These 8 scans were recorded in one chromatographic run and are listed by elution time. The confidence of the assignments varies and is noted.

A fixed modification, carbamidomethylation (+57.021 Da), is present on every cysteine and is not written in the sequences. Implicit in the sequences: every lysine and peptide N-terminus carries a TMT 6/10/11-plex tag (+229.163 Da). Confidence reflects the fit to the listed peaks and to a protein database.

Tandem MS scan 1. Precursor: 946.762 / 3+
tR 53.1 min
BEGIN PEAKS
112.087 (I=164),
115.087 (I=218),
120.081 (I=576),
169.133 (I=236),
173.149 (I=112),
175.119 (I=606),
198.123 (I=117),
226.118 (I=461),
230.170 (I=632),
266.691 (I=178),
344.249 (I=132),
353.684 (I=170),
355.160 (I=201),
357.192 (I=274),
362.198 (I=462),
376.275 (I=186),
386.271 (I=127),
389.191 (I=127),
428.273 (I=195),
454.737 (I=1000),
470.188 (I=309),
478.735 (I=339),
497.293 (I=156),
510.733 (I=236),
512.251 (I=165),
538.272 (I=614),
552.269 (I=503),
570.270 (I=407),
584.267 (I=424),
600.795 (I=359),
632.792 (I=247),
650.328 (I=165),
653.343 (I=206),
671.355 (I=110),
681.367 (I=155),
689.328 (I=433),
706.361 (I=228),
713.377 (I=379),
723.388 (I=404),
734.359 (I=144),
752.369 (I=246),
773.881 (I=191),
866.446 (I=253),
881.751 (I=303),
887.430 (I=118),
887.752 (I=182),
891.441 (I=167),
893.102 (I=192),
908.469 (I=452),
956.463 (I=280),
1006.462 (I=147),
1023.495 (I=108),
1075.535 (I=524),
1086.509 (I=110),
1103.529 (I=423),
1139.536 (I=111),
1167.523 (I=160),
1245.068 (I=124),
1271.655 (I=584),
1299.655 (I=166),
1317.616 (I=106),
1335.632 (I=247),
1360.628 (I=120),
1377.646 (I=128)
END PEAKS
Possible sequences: {"RM(+15.99)EDEGGFPVPQEN(+0.98)GQPES(+79.97)PRR": "90%"}
Fragment matches: 112.087 Imm-R-NH3 | 120.081 Imm-F | 175.119 y(1) | 230.170 cleaved tag | 355.160 PQE internal | 362.198 y(6)-H3PO4(2+) | 386.271 b(1) | 389.191 b(4)(2+) | 428.273 y(3) | 454.737 y(8)-H3PO4(2+) | 470.188 PQEN(+0.98) internal | 497.293 y(4)-H3PO4 | 510.733 b(7)(2+) | 512.251 y(9)-H3PO4(2+) | 584.267 b(8)(2+) | 632.792 b(9)(2+) | 689.328 y(12)-H3PO4(2+) | 713.377 b(4)-CH4SO | 723.388 y(6)-H3PO4 | 908.469 y(8)-H3PO4 | 956.463 b(7)-CH4SO | 1023.495 y(9)-H3PO4 | 1103.529 b(8)-CH4SO | 1139.536 a(8) | 1167.523 b(8) | 1299.655 b(10)-CH4SO | 1377.646 y(12)-H3PO4

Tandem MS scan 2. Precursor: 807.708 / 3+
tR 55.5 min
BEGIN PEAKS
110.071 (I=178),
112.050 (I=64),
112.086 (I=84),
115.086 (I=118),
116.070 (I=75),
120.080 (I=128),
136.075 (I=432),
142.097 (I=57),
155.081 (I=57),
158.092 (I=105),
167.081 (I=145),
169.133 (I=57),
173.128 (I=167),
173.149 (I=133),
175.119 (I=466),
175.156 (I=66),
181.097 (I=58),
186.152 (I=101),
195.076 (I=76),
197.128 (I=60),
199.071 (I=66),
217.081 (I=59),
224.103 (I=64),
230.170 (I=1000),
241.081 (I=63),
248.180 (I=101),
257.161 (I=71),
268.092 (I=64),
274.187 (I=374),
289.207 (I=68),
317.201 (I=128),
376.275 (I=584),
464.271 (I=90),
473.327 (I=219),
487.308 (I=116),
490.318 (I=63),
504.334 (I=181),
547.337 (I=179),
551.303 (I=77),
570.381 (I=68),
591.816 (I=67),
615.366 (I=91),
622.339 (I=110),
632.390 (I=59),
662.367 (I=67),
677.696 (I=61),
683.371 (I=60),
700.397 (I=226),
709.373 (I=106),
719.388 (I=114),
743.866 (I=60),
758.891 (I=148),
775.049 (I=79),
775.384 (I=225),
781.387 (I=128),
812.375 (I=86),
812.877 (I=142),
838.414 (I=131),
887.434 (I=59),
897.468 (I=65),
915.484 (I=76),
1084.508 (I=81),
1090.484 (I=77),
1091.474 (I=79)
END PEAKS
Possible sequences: {"SFSASQ(+0.98)S(+79.97)TDREGASPVTEVR": "45%", "SFSASQSTDREGAS(+79.97)PVTEVR with an M+1 precursor": "40%"}
Fragment matches for the first candidate: 112.086 Imm-R-NH3 | 120.080 Imm-F | 158.092 y(1)-NH3 | 175.119 y(1) | 230.170 cleaved tag | 257.161 y(2)-NH3 | 274.187 y(2) | 289.207 a(1) | 317.201 b(1) | 464.271 b(2) | 551.303 b(3) | 591.816 y(11)-H2O(2+) | 622.339 b(4) | 683.371 y(6)-NH3 | 700.397 y(6) | 709.373 b(5) | 775.049 precursor-H3PO4(3+) | 812.375 b(14)-H3PO4(2+) | 812.877 b(14)-H3PO4(2+) 13C | 838.414 b(6) | 915.484 y(9)

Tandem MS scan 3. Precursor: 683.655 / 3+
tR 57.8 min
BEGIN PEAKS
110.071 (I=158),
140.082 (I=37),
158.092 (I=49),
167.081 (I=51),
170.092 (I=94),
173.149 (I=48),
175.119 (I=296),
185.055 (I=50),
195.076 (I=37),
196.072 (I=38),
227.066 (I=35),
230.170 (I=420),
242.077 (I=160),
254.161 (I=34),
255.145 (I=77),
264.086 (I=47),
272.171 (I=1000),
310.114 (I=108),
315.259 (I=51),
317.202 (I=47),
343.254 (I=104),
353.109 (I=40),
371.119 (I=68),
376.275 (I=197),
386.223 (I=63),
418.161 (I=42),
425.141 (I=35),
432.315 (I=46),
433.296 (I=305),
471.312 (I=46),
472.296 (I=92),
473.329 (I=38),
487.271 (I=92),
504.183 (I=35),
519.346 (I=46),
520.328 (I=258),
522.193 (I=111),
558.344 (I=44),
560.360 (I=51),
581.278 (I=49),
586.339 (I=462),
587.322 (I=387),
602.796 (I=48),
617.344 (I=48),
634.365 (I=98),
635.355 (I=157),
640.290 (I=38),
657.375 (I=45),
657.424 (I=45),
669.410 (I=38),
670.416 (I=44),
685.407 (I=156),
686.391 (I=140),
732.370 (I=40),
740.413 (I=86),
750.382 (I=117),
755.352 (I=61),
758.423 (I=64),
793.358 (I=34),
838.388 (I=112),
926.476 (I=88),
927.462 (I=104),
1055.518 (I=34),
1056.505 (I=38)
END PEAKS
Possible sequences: {"SS(+79.97)TVATLQGTPDHGDPR with an M+1 precursor": "55%", "SST(+79.97)VATLQGTPDHGDPR with an M+1 precursor": "25%"}
Same sequence; the site is what is uncertain.
Fragment matches for the first candidate: 110.071 Imm-H | 158.092 y(1)-NH3 | 175.119 y(1) | 230.170 cleaved tag | 254.161 y(2)-H2O | 255.145 y(2)-NH3 | 272.171 y(2) | 310.114 DHG internal | 317.202 b(1) | 386.223 b(2)-H3PO4 | 425.141 DHGD internal | 487.271 b(3)-H3PO4 | 522.193 PDHGD internal | 581.278 y(5) | 586.339 b(4)-H3PO4 | 657.375 b(5)-H3PO4 | 732.370 y(14)(2+) | 755.352 b(5) | 758.423 b(6)-H3PO4 | 793.358 y(7) | 838.388 b(6)-H2O

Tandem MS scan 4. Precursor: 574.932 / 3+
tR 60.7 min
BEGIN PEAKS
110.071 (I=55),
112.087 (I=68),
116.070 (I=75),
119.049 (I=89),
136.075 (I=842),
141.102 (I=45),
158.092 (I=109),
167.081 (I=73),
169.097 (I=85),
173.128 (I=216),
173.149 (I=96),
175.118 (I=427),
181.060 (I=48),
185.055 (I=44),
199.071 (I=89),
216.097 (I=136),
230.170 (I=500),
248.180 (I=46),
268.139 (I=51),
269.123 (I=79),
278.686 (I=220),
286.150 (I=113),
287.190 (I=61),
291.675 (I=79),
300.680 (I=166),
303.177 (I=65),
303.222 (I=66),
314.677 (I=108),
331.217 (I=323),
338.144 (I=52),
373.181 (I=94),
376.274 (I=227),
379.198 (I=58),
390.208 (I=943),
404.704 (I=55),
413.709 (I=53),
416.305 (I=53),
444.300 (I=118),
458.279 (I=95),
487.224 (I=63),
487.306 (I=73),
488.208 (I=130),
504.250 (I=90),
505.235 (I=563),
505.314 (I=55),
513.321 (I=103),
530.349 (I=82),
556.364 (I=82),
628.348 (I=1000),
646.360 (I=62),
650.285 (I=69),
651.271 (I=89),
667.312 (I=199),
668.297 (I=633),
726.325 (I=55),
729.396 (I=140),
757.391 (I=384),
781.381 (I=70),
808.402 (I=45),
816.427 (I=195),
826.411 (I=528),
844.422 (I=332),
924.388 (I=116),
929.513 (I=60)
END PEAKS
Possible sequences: {"TLS(+79.97)DESIYNSQR with an M+1 precursor": "70%", "TLSDES(+79.97)IYN(+0.98)SQR": "30%"}
Fragment matches for the first candidate: 112.087 Imm-R-NH3 | 136.075 Imm-Y | 158.092 y(1)-NH3 | 175.118 y(1) | 216.097 SQ internal | 230.170 cleaved tag | 286.150 y(2)-NH3 | 303.177 y(2) | 303.222 a(1) | 331.217 b(1) | 373.181 y(3)-NH3 | 390.208 y(3) | 416.305 a(2) | 444.300 b(2) | 487.224 y(4)-NH3 | 504.250 y(4) | 513.321 b(3)-H3PO4 | 628.348 b(4)-H3PO4 | 650.285 y(5)-NH3 | 667.312 y(5) | 726.325 b(4) | 757.391 b(5)-H3PO4 | 844.422 b(6)-H3PO4 | 924.388 b(6)-H2O

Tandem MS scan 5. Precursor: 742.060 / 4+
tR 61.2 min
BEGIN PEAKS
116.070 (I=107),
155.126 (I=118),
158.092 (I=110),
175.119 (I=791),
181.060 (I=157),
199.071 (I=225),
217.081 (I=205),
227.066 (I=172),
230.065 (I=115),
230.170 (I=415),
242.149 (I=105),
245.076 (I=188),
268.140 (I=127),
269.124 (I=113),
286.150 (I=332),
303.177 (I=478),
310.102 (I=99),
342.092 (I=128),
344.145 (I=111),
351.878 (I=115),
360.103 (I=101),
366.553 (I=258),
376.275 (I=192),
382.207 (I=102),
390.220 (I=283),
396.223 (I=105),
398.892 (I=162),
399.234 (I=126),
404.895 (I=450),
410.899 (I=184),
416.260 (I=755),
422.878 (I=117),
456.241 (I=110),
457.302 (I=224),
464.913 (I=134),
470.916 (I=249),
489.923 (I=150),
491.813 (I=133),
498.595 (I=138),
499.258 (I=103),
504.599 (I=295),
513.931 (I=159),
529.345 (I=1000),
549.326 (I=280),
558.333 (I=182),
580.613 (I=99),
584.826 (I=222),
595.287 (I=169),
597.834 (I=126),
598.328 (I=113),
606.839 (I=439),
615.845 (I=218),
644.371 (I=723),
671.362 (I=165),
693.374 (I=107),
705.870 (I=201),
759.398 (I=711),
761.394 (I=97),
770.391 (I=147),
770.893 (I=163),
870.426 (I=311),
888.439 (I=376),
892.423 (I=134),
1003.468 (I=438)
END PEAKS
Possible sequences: {"RKTS(+79.97)S(+79.97)DDES(+79.97)EEDEDDLLQR": "35%", "RKT(+79.97)SS(+79.97)DDES(+79.97)EEDEDDLLQR": "10%"}
Same sequence; the site is what is uncertain.
Fragment matches for the first candidate: 158.092 y(1)-NH3 | 175.119 y(1) | 217.081 DE-CO internal | 227.066 DE-H2O internal | 230.170 cleaved tag | 242.149 LQ internal | 245.076 DE internal | 286.150 y(2)-NH3 | 303.177 y(2) | 342.092 DDE-H2O internal | 344.145 DDL internal | 360.103 DDE internal | 399.234 y(3)-NH3 | 416.260 y(3) | 457.302 b(4)-H3PO4(2+) | 529.345 y(4) | 644.371 y(5) | 759.398 y(6) | 870.426 y(7)-H2O | 888.439 y(7) | 1003.468 y(8)

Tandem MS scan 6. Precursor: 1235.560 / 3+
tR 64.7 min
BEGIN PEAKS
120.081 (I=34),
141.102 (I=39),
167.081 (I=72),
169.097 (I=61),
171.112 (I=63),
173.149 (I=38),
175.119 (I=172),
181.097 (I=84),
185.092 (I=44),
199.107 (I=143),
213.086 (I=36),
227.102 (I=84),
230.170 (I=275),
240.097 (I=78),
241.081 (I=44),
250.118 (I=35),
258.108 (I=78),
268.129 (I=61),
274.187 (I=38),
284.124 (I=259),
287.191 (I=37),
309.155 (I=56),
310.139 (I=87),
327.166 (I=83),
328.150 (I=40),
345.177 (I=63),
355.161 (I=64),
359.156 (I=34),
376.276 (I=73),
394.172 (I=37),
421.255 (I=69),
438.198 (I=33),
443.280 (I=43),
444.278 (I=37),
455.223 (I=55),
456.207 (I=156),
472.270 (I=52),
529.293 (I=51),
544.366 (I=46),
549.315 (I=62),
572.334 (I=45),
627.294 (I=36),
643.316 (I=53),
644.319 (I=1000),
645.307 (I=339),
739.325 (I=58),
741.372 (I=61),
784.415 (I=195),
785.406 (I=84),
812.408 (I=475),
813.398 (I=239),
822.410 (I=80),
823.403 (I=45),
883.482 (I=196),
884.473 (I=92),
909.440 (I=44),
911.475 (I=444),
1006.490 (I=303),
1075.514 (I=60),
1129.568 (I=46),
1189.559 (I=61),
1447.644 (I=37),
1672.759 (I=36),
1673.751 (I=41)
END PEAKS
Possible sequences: {"GGQGDPAVPTQQPADPSTPEQQNS(+79.97)PSGSEQFVR with an M+2 precursor": "40%", "GGQGDPAVPTQQPADPSTPEQQ(+0.98)NS(+79.97)PSGSEQFVR with an M+1 precursor": "25%", "GGQGDPAVPTQQPADPSTPEQ(+0.98)QNS(+79.97)PSGSEQFVR with an M+1 precursor": "20%"}
Either deamidation, or the instrument picked a heavier isotope.
Fragment matches for the first candidate: 120.081 Imm-F | 141.102 PA-CO internal | 167.081 PS-H2O internal | 169.097 PA internal | 171.112 AV internal | 175.119 y(1) | 181.097 PT-H2O internal | 185.092 PS internal | 199.107 PT internal | 213.086 DP internal | 227.102 PE internal | 230.170 cleaved tag | 240.097 EQ-H2O internal | 258.108 EQ internal | 274.187 y(2) | 284.124 DPA internal | 287.191 b(1) | 309.155 PTQ-H2O internal | 310.139 TPE-H2O internal | 327.166 PTQ internal | 328.150 TPE internal | 355.161 PEQ internal | 421.255 y(3) | 444.278 a(3) | 455.223 y(8)(2+) | 456.207 TPEQ internal | 472.270 b(3) | 529.293 b(4) | 549.315 y(4) | 627.294 b(5)-NH3 | 644.319 b(5) | 741.372 b(6) | 784.415 a(7) | 812.408 b(7) | 822.410 y(7) | 883.482 a(8) | 909.440 y(8) | 911.475 b(8) | 1006.490 y(9) | 1075.514 y(10)-H3PO4 | 1189.559 y(11)-H3PO4

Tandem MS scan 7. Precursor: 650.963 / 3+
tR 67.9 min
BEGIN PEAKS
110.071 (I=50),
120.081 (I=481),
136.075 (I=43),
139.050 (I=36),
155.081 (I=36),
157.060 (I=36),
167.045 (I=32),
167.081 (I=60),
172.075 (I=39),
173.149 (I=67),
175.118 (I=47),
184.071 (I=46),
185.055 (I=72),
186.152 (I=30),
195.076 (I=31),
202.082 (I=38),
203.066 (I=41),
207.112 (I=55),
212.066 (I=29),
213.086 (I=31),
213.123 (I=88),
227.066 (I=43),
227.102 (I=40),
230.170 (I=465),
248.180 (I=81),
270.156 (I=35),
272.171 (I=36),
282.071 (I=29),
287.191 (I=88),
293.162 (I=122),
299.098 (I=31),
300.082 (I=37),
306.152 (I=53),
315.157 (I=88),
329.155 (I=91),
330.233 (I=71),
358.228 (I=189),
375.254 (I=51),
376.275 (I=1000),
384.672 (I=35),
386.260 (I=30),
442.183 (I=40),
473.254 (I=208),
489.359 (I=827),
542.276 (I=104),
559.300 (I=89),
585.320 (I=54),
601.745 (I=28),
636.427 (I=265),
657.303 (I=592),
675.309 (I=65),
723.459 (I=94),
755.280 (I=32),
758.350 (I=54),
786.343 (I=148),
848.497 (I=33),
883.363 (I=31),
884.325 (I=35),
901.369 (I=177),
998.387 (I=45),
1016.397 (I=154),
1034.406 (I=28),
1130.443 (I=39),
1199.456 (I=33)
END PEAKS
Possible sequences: {"GADS(+79.97)DEDDNSFLK": "99%"}
Fragment matches: 120.081 Imm-F | 184.071 NS-H2O internal | 202.082 NS internal | 230.170 cleaved tag | 287.191 b(1) | 330.233 a(2) | 358.228 b(2) | 376.275 y(1) | 473.254 b(3) | 489.359 y(2) | 542.276 b(4)-H3PO4 | 636.427 y(3) | 657.303 b(5)-H3PO4 | 723.459 y(4) | 755.280 b(5) | 786.343 b(6)-H3PO4 | 884.325 b(6) | 901.369 b(7)-H3PO4 | 1016.397 b(8)-H3PO4 | 1130.443 b(9)-H3PO4

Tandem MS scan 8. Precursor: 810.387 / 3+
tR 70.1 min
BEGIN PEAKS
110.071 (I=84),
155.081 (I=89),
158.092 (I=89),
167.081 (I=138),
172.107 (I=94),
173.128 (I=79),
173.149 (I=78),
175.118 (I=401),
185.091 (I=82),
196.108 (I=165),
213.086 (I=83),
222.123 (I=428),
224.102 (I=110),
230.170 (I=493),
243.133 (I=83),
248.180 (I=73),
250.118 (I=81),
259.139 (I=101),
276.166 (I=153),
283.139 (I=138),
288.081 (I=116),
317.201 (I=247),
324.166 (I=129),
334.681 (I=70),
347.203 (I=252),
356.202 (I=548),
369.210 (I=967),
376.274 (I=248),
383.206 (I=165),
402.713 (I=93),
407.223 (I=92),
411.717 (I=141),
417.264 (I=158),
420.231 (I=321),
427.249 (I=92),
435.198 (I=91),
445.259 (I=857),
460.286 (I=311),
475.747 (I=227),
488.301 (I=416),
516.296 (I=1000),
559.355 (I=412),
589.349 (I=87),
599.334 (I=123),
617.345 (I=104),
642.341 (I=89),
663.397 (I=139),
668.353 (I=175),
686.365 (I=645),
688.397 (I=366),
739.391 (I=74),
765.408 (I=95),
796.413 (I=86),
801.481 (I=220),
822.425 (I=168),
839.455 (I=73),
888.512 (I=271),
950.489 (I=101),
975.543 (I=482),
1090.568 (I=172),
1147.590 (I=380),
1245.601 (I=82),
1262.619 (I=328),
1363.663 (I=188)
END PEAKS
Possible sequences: {"SQATS(+79.97)PGQTN(+0.98)GDSSLEVLATR": "90%"}
Fragment matches: 155.081 PG internal | 158.092 y(1)-NH3 | 175.118 y(1) | 230.170 cleaved tag | 243.133 LE internal | 259.139 y(2)-NH3 | 276.166 y(2) | 283.139 PGQ internal | 288.081 N(+0.98)GD internal | 317.201 b(1) | 347.203 y(3) | 417.264 a(2) | 427.249 b(2)-H2O | 445.259 b(2) | 460.286 y(4) | 488.301 a(3) | 516.296 b(3) | 559.355 y(5) | 589.349 a(4) | 599.334 b(4)-H2O | 617.345 b(4) | 686.365 b(5)-H3PO4 | 688.397 y(6) | 801.481 y(7) | 888.512 y(8) | 975.543 y(9) | 1090.568 y(10) | 1147.590 y(11) | 1245.601 y(12)-NH3 | 1262.619 y(12) | 1363.663 y(13)

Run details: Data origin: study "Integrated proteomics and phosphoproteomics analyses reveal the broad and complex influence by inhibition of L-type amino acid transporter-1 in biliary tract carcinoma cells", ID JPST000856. The sample was obtained from Homo sapiens. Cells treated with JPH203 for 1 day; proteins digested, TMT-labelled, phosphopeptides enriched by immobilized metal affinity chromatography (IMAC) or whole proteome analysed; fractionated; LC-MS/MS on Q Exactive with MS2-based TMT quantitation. Experimental condition: strain: HuCCT1; material: biliary tract cancer cells; extract: IMAC phosphopeptide enrichment. Protease: trypsin. Spectrometer: Q Exactive.